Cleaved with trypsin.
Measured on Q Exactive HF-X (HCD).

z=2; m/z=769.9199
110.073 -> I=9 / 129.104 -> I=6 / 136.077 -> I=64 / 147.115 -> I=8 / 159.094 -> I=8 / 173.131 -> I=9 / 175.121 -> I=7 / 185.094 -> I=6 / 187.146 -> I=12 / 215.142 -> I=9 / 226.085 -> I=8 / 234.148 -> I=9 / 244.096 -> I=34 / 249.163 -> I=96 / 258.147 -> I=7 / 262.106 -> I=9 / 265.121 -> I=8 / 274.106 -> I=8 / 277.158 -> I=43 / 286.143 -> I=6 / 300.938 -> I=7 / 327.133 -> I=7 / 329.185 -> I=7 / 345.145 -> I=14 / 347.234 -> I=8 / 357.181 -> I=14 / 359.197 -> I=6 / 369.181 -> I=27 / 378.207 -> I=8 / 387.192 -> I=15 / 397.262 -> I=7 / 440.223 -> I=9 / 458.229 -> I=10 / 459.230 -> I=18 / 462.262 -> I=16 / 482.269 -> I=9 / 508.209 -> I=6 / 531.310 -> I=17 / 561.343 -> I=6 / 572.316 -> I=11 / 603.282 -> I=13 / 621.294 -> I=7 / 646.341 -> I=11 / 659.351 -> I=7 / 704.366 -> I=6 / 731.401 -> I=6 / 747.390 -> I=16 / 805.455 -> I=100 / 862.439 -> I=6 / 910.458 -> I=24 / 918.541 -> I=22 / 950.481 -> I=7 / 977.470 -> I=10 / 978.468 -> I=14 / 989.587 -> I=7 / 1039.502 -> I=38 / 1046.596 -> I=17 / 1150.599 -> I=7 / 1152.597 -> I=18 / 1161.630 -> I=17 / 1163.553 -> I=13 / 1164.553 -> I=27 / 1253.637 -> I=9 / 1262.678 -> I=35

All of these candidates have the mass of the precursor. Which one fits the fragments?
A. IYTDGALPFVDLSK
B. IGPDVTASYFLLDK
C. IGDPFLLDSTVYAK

The answer is IYTDGALPFVDLSK, option A.

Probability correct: 99%
Annotated peaks:
mz,ion
147.115,y(1)
234.148,y(2)
347.234,y(3)
462.262,y(4)
805.455,y(7)
918.541,y(8)
989.587,y(9)
1046.596,y(10)
1161.630,y(11)
1262.678,y(12)
277.158,b(2)
378.207,b(3)
621.294,b(6)
129.104,y(1)-H2O
572.316,y(11)-H2O(2+)
704.366,y(13)-H2O(2+)
603.282,b(6)-H2O
249.163,a(2)
244.096,internal DGA
265.121,internal YT
274.106,internal TDG
345.145,internal TDGA
357.181,internal DGAL
459.230,internal PFVD
659.351,internal PFVDLS
136.077,imm(Y)